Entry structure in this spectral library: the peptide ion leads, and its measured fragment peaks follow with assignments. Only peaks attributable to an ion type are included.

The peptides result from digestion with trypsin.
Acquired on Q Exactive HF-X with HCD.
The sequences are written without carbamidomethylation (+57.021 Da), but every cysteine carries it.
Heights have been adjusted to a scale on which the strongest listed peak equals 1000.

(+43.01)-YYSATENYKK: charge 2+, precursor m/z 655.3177
> (129.104 313) "y1-H2O"
> (130.089 143) "y1-NH3"
> (136.078 1000) "imm(Y)"
> (147.115 227) "y1"
> (179.084 570) "a1"
> (207.079 443) "b1"
> (370.146 145) "b2"
> (439.165 75) "b3-H2O"
> (470.744 71) "y8 2+"
> (646.313 386) "precursor-H2O 2+"
> (782.414 219) "y6"
> (853.455 234) "y7"
> (940.486 650) "y8"
> (1103.551 190) "y9"
Probability: 85%

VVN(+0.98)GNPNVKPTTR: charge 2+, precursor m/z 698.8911
> (171.152 649) "a2"
> (175.121 74) "y1"
> (199.147 278) "b2"
> (212.105 70) "internal NP"
> (272.128 29) "internal VN(+0.98)G"
> (276.171 26) "y2"
> (287.103 169) "internal N(+0.98)GN"
> (311.174 78) "internal PNV"
> (314.175 61) "b3"
> (371.197 37) "b4"
> (386.171 152) "internal VN(+0.98)GN"
> (439.273 58) "internal PNVK"
> (448.260 82) "y8-NH3 2+"
> (456.773 609) "y8 2+"
> (468.217 55) "b5-NH3"
> (474.273 823) "y4"
> (485.242 136) "b5"
> (505.278 24) "y9-NH3 2+"
> (513.795 125) "y9 2+"
> (542.306 474) "y10 2+"
> (582.299 25) "b6"
> (591.309 98) "y11-NH3 2+"
> (599.820 1000) "y11 2+"
> (602.370 312) "y5"
> (640.842 77) "y12-NH3 2+"
> (649.356 306) "y12 2+"
> (689.890 94) "precursor-H2O 2+"
> (690.380 158) "precursor-NH3 2+"
> (696.340 64) "b7"
> (701.436 109) "y6"
> (767.417 30) "a8"
> (778.390 33) "b8-NH3"
> (795.410 92) "b8"
> (815.485 91) "y7"
> (895.510 59) "y8-NH3"
> (912.539 874) "y8"
> (1026.584 60) "y9"
> (1083.604 70) "y10"
> (1181.605 96) "y11-NH3"
> (1198.633 461) "y11"
Probability: 99%